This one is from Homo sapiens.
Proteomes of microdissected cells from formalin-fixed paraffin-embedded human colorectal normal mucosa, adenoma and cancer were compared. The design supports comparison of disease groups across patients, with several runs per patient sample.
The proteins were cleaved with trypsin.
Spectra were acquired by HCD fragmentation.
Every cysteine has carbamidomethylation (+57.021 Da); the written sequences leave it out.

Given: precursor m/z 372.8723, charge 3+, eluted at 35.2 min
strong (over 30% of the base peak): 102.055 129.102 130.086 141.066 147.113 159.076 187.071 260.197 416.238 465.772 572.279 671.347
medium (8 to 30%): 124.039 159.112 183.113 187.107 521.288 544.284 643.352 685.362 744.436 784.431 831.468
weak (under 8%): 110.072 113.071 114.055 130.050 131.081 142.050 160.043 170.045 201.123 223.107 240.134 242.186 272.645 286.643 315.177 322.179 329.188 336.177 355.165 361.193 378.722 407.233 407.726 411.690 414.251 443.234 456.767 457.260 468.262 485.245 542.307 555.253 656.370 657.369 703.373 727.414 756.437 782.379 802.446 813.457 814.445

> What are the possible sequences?
GEVSARQELK [confident, 99%]

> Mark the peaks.
- 102.055: Imm-E
- 129.102: y1-H2O+
- 130.086: y1-NH3+
- 147.113: y1+
- 159.076: a2+
- 159.112: internal VS-CO
- 187.071: b2+
- 187.107: internal VS
- 242.186: y2-H2O+
- 260.197: y2+
- 315.177: internal SAR
- 355.165: b4-H2O+
- 407.233: y7-H2O++
- 407.726: y7-NH3++
- 416.238: y7++
- 443.234: internal SARQ
- 456.767: y8-H2O++
- 457.260: y8-NH3++
- 465.772: y8++
- 485.245: internal ARQE
- 521.288: y9-H2O++
- 656.370: y5-NH3+
- 727.414: y6-NH3+
- 744.436: y6+
- 813.457: y7-H2O+
- 814.445: y7-NH3+
- 831.468: y7+

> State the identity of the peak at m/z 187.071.
m/z: 187.071 | Ion: b2+ | Description: the first 2 residues (GE), charge 1+

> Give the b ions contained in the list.
b2.